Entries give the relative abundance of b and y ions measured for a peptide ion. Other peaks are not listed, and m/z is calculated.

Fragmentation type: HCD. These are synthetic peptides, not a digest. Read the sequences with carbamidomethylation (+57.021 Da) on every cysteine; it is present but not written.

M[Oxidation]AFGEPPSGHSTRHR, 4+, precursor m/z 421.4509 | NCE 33
175.12  21 <y1> / 219.08  11 <b2> / 312.18  5 <y2> / 328.68  2 <y5++>
345.51  9 <y9+++> / 366.15  9 <b3> / 377.86  20 <y10+++> / 397.21  4 <y6++>
423.17  5 <b4> / 425.72  13 <y7++> / 469.24  42 <y8++> / 517.77  100 <y9++>
552.21  8 <b5> / 566.29  33 <y10++> / 656.36  2 <y5> / 659.32  6 <y12++>

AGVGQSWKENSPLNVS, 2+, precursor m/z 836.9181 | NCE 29
205.12  25 <y2> / 228.13  8 <b3> / 285.16  11 <b4> / 319.16  10 <y3>
500.25  23 <b6> / 529.30  52 <y5> / 572.77  17 <b11++> / 621.30  41 <b12++>
677.84  27 <b13++> / 686.33  30 <b7> / 734.86  40 <b14++> / 784.40  67 <b15++>
943.46  13 <b9> / 1057.51  32 <b10> / 1144.54  100 <b11> / 1173.59  23 <y10>
1354.68  22 <b13>

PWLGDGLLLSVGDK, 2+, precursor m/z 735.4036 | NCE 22
284.14  100 <b2> / 397.22  50 <b3> / 569.27  25 <b5> / 901.54  25 <y9>
1073.58  75 <y11> / 1186.67  100 <y12>

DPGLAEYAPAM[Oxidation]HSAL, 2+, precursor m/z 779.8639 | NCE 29
132.10  3 <y1> / 213.09  36 <b2> / 270.11  100 <b3> / 383.19  40 <b4>
427.23  22 <y4> / 454.23  39 <b5> / 574.27  8 <y5> / 583.27  36 <b6>
722.35  7 <y14++> / 742.36  68 <y7> / 746.34  20 <b7> / 813.39  31 <y8>
817.37  27 <b8> / 976.46  26 <y9> / 1105.50  20 <y10> / 1176.54  29 <y11>

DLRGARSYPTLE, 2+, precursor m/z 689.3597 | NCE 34
148.06  5 <y1> / 229.12  2 <b2> / 261.14  10 <y2> / 335.19  2 <b6++>
378.71  2 <b7++> / 385.22  3 <b3> / 459.24  8 <y4> / 460.24  4 <b8++>
559.29  4 <b10++> / 575.30  4 <y10++> / 615.83  5 <b11++> / 622.31  1 <y5>
631.85  100 <y11++> / 993.50  4 <y9>